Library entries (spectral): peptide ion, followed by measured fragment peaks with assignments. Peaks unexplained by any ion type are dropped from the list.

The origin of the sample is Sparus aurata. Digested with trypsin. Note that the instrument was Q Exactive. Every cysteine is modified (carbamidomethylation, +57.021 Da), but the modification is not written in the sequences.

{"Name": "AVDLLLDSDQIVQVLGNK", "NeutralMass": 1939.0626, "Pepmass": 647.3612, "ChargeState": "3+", "peaks": [[143.118,7100,"a2"],[171.113,3928,"b2"],[201.123,4817,"int. DL-28"],[228.134,1962,"int. VQ"],[229.118,6641,"int. DL"],[261.156,1790,"y2"],[286.140,10000,"b3"],[318.177,5454,"y3"],[342.202,4941,"int. DLL"],[371.229,2754,"a4"],[399.224,4592,"b4"],[431.260,6514,"y4"],[455.285,2874,"int. DLLL"],[512.305,4138,"b5"],[530.330,4092,"y5"],[641.361,2866,"precursor-18^3"],[658.387,3538,"y6"],[757.456,7852,"y7"],[1070.534,2184,"b10"]]}
Match probability: 99%